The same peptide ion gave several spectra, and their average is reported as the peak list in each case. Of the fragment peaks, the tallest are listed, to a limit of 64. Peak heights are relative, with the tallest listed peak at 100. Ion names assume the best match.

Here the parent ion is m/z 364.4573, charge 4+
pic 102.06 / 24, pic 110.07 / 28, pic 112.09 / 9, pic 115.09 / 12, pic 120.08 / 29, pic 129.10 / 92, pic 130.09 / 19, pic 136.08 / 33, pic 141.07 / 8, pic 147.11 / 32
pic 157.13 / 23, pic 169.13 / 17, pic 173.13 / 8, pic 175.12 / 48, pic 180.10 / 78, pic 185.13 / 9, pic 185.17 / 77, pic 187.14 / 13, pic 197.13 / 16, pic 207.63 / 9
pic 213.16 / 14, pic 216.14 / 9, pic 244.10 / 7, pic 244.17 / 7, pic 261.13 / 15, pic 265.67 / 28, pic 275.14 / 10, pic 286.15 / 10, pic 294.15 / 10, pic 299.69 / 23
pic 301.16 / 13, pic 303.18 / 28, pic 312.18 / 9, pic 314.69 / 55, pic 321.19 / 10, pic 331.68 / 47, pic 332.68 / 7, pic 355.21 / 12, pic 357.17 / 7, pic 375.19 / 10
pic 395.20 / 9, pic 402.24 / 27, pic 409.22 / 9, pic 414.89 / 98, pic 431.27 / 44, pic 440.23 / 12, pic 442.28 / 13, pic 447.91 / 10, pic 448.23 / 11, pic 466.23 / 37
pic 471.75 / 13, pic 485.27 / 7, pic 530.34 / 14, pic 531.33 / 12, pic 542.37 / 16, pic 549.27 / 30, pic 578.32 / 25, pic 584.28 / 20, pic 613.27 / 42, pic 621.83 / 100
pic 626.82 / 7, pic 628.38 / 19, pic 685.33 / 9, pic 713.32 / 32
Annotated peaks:
175.12 → y1 +R
303.18 → y2 +Q
431.27 → y3 +K
216.14 → y3^2+
530.34 → y4 +V
265.67 → y4^2+
471.75 → y8^2+
578.32 → y10^2+ +GR
621.83 → y11^2+ +S
414.89 → y11^3+
447.91 → y12^3+ +V
213.16 → b2 +LV
286.15 → y2-17
207.63 → y3-17^2+
321.19 → y5-18^2+
185.17 → a2
301.16 → internal SGR
485.27 → internal EVKQ
102.06 → Imm-E
112.09 → Imm-R-17
Top candidate: LVSGRPGEEVKQR, probability 0.99
Molecular formula: C61H107N21O20
Calculated monoisotopic mass: 1453.8001 Da
Intensity explained: 38%

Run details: The sample analysed here came from Escherichia coli. Fragmented using HCD.